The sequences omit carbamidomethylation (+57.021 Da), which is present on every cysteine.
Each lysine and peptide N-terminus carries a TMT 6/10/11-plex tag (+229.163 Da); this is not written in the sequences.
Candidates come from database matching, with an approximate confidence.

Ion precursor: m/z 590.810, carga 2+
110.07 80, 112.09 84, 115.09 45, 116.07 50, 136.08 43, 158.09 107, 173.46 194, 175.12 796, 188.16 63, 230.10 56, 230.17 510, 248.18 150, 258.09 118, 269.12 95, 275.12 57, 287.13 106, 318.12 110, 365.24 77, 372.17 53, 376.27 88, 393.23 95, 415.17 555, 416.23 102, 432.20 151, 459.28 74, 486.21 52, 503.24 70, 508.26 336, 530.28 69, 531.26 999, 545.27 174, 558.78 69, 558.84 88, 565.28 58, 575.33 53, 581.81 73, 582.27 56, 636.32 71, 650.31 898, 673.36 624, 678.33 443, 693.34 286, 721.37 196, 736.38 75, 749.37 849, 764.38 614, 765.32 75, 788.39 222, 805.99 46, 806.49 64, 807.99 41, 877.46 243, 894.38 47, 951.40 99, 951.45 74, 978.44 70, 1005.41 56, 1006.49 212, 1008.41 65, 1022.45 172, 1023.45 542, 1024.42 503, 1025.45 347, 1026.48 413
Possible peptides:
#1 YDGAGAIER - near certain
Modifications: only the fixed ones
Formula: C48[13C]4H82N13[15N]O17
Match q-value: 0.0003
Protein match: Phosphoribosylglycinamide formyltransferase (CTHT_0069060, G0SH82)
Position in protein: 220-228
Species: Chaetomium thermophilum
Observed mass: 1179.605 Da
Peaks accounted for: 175.12 y1+, 673.36 y7+, 764.38 b6+, 230.17 whole tag, 508.26 b2+, 693.34 b5+, 877.46 b7+, 788.39 y8+, 1006.49 b8+, 158.09 y1-NH3+, 287.13 y2-NH3+, 393.23 b1+, 112.09 R-NH3 immonium, 365.24 a1+, 736.38 a6+, 636.32 b4+, 565.28 b3+, 136.08 Y immonium
Likely interfering peptide: GEDFAPCR (2+), giving 416.23 b2+, 432.20 y3+, 503.24 y4+, 531.26 b3+, 650.31 y5+, 678.33 b4+, 749.37 b5+, 894.38 y7+

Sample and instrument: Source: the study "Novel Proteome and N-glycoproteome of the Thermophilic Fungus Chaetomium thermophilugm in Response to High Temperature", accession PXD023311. Organism of origin: Thermochaetoides thermophila. Conditions of this sample: strain: CGMCC 3.17990; material: mycelium; medium: CCM medium; time: 3 days growth; temperature: 30, 50 and 55 °C mixed in one TMT set; fraction: 6. For digestion, trypsin was used. The spectra come from Q Exactive Plus, and fragmentation was by HCD.